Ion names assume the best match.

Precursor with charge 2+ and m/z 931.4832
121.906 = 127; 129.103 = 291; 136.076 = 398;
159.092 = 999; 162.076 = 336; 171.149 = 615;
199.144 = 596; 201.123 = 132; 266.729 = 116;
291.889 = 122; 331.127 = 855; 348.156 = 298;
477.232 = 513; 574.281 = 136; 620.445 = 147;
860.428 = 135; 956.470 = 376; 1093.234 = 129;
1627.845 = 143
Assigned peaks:
136.076 Y immonium
159.092 W immonium
162.076 y1
171.149 a2
199.144 b2
348.156 y2
477.232 b4
956.470 y8
Sequences that fit:
1) VVYDITSKPPATIEWE[Methyl] (prob. 40%)

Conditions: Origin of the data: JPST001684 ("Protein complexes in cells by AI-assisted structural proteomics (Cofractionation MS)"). The origin of the sample is Bacillus subtilis subsp. subtilis str. 168. Experimental condition: strain: 168. Digestion enzyme: trypsin. Measured on Q Exactive.